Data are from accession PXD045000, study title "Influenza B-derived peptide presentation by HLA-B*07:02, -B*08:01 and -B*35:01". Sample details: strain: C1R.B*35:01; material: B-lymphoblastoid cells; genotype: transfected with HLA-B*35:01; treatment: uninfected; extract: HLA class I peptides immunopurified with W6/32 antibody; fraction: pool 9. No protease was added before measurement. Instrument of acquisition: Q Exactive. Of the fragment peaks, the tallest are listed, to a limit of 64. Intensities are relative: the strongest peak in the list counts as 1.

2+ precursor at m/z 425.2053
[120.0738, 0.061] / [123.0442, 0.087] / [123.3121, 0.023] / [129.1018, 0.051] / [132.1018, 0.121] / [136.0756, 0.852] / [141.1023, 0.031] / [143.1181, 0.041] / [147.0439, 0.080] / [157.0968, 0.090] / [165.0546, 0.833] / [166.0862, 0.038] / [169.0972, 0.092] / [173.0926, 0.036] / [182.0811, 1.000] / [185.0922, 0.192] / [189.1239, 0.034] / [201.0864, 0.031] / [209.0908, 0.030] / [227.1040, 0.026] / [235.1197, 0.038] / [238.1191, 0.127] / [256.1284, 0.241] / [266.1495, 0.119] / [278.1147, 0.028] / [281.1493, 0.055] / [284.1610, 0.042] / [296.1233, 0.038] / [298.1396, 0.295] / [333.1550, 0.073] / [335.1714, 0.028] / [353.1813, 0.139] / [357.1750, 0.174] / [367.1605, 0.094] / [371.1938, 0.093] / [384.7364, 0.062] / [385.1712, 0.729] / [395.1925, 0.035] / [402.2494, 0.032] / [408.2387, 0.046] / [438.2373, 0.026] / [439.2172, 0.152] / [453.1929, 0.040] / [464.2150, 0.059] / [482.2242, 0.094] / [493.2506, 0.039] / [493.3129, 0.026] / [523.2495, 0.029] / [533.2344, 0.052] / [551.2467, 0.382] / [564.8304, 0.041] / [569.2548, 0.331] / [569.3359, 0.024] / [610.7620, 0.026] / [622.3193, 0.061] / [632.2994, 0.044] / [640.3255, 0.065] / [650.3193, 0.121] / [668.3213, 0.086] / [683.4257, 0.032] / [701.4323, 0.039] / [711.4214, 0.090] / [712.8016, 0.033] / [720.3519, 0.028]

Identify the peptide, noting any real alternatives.
SPAEPSVY
Assignment confidence: firm, 99%
Other possibilities: none

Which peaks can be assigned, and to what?
y1 at 182.0811, imm. Y at 136.0756, b4 at 385.1712, b6-H2O at 551.2467, b6 at 569.2548, int(PAE) at 298.1396, b3 at 256.1284, b2 at 185.0922, a4 at 357.1750, b3-H2O at 238.1191, b7-H2O at 650.3193, int(PSV-H2O) at 266.1495, b4-H2O at 367.1605, b5 at 482.2242, int(PA) at 169.0972, a2 at 157.0968, b7 at 668.3213, a7 at 640.3255, b5-H2O at 464.2150, y2 at 281.1493, int(PSV) at 284.1610, int(AE-CO) at 173.0926, int(PAEP) at 395.1925, int(PA-CO) at 141.1023, int(AE) at 201.0864, int(EP-H2O) at 209.0908, int(EP) at 227.1040

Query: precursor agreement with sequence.
Calculated m/z: 425.2031; error: +5.2 ppm.

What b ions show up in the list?
b2, b3, b4, b5, b6 and b7.

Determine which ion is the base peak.
Identity of m/z 182.0811: y1 - the last residue (Y), charge 1+.

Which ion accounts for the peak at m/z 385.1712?
The ion at m/z 385.1712 is b4, corresponding to the first 4 residues (SPAE), charge 1+.